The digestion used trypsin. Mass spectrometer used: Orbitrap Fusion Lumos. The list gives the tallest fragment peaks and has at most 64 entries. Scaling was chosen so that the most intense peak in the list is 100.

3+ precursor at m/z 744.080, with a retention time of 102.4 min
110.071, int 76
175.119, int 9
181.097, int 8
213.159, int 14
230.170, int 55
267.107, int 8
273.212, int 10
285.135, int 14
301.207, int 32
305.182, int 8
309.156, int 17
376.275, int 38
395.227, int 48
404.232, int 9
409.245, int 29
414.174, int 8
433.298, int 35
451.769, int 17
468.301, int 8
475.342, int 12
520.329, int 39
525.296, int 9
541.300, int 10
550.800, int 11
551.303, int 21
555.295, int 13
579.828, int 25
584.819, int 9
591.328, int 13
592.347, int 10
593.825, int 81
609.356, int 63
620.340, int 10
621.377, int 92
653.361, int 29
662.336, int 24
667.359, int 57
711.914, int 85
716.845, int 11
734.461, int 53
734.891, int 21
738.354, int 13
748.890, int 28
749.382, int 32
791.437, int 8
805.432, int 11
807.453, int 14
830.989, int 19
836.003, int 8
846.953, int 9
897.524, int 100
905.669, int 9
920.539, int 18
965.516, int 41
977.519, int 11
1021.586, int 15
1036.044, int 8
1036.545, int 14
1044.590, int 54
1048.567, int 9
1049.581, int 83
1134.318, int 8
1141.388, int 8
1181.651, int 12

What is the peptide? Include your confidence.
(tmt)-APPNPTLEHFYLTSGK(tmt)
Match probability: 99%

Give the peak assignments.
376.28 (y1), 433.30 (y2), 520.33 (y3), 621.38 (y4), 734.46 (y5), 897.52 (y6), 1044.59 (y7), 1181.65 (y8), 591.33 (y8 2+), 965.52 (y15 2+), 301.21 (b1), 609.36 (b4), 807.45 (b6), 920.54 (b7), 1049.58 (b8), 593.83 (b9 2+), 667.36 (b10 2+), 748.89 (b11 2+), 805.43 (b12 2+), 584.82 (b9-H2O 2+), 846.95 (b13-H2O 2+), 273.21 (a1), 1021.59 (a8), 267.11 (int EH), 285.14 (int HF), 309.16 (int PPN), 414.17 (int EHF), 620.34 (int PPNPTL), 110.07 (H immonium), 230.17 (whole tag)

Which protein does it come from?
Ceramide synthase 2 (CERS2, A0ABI7ZZI1), residues 183 to 198.

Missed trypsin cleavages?
It has none.

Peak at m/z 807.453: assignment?
The signal at m/z 807.453 is annotated b6: the first 6 residues (APPNPT), charge 1+.

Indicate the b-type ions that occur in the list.
b1, b4, b6, b7, b8, b9, b10, b11 and b12.